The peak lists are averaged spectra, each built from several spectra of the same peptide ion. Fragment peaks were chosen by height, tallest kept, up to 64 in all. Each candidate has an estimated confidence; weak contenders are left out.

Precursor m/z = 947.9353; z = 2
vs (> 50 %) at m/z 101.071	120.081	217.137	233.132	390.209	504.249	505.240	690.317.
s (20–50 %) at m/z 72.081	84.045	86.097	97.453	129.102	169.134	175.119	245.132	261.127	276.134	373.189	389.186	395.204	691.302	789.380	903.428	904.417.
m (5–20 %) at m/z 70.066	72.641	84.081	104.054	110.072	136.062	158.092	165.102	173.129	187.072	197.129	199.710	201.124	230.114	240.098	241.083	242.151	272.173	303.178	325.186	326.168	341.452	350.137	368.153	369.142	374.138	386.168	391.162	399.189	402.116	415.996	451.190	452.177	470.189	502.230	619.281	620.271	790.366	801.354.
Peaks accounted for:
imm(V)	72.081
imm(E-H2O)	84.045
imm(L/I)	86.097
imm(Q)	101.071
imm(M)	104.054
y1-NH3	158.092
y1	175.119
a2	217.137
b2	245.132
y3	303.178
int QEQ-H2O	368.153
b3	373.189
int QEQ	386.168
y4	390.209
y8^2	395.204
b4	502.230
y5	504.249
y6	619.281
y7	690.317
y8	789.380
y9	904.417
Leading candidate: MIQEQTM[Oxidation]LN[Deamidated]VADNSGAR
Probability correct: 0.80
Close rivals: MIQEQTM[Oxidation]LNVADN[Deamidated]SGAR, 0.15

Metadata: The biological material was derived from Escherichia coli. Precursors were fragmented using HCD.